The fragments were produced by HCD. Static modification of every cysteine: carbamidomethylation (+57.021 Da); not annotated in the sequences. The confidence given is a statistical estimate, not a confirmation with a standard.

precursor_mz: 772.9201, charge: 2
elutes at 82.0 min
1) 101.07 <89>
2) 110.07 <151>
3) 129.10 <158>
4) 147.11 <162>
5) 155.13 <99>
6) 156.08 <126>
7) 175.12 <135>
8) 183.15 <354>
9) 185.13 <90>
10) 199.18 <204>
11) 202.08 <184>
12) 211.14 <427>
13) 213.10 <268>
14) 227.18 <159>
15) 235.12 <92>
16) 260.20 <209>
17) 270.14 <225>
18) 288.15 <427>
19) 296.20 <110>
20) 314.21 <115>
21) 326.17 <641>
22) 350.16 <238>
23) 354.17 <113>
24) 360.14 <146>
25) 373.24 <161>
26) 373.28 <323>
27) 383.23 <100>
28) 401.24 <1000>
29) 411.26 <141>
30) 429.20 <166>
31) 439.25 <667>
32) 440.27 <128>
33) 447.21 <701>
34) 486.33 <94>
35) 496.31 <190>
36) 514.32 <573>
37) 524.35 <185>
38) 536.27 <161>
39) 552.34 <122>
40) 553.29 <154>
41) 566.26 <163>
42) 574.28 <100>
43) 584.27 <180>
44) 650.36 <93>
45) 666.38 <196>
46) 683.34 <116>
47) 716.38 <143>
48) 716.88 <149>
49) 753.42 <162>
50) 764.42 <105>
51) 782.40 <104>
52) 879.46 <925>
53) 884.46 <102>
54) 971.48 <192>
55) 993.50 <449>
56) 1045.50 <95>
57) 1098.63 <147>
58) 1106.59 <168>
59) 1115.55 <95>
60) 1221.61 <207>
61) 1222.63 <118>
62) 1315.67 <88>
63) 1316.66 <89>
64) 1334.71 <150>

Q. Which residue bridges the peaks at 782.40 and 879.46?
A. For a gap of 97.06, the match is proline (P), with residue mass 97.05.

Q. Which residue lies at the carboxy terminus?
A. Histidine, H.

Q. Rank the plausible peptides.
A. LPLDINPVVHPHGH (confident, 99%)

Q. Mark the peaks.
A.
- 156.08: y1
- 213.10: y2
- 350.16: y3
- 447.21: y4
- 584.27: y5
- 683.34: y6
- 782.40: y7
- 879.46: y8
- 993.50: y9
- 1106.59: y10
- 1221.61: y11
- 1334.71: y12
- 716.38: y13++
- 211.14: b2
- 439.25: b4
- 552.34: b5
- 666.38: b6
- 1098.63: b10
- 429.20: y4-H2O
- 183.15: a2
- 524.35: a5
- 296.20: int(PVV)
- 326.17: int(PLD)
- 110.07: imm(H)
- 716.88: y13++ M+1

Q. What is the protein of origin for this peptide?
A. Tubulin--tyrosine ligase-like protein 12 (TTLL12, Q14166), residues 290 to 303.

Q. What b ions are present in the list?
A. b2, b4, b5, b6 and b10.